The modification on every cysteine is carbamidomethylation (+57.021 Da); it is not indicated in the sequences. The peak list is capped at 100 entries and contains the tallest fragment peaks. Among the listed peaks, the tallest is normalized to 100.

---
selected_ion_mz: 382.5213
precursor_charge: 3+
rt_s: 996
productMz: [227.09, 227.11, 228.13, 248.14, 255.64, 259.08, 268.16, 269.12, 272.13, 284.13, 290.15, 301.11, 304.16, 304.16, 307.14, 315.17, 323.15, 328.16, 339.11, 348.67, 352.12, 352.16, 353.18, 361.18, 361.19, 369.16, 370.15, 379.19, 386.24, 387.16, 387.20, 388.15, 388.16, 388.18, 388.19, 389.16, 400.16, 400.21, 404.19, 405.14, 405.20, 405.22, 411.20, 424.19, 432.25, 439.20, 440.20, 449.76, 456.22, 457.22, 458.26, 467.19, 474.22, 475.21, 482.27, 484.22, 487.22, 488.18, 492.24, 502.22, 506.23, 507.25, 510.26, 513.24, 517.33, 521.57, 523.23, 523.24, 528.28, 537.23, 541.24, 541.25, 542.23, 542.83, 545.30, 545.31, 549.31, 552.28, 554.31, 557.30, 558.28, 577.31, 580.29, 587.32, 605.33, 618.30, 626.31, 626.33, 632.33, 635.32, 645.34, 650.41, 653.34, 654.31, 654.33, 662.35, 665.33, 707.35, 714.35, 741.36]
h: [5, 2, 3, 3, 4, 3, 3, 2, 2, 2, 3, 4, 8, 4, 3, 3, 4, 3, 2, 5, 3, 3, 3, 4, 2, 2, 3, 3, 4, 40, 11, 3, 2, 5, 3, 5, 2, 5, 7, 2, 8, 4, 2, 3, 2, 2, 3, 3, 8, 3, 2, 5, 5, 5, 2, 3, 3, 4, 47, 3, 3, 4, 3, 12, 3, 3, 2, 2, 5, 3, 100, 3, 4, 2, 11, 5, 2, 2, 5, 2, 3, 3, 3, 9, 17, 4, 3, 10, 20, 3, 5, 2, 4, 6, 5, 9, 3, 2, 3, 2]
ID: RDDPGLSTER (confidence 99%)
Chemical formula: C45H76N16O19
Matched intensity: 50%
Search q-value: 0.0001
Protein: Crotonobetainyl-CoA reductase (NEF87_001191, A0ABY6HN16)
Species: Candidatus Lokiarchaeum
Neutral mass: 1144.542 Da
Order not fixed by the main ion series: R1-D2, E9-R10
Identified fragments:
- 272.13: b(2)
- 304.16: y(2)
- 369.16: b(3)-H2O
- 387.16: b(3)
- 387.20: y(3)-H2O
- 388.18: y(3)-NH3
- 405.22: y(3)
- 456.22: a(4)
- 467.19: b(4)-NH3
- 474.22: y(4)-H2O
- 475.21: y(4)-NH3
- 484.22: b(4)
- 492.24: y(4)
- 523.23: b(5)-H2O
- 541.24: b(5)
- 587.32: y(5)-H2O
- 605.33: y(5)
- 626.33: a(6)
- 654.33: b(6)
- 662.35: y(6)
- 741.36: b(7)

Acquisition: Taxon: Candidatus Lokiarchaeum ossiferum. The proteins were cleaved with trypsin. Tandem mass spectra were obtained on timsTOF HT.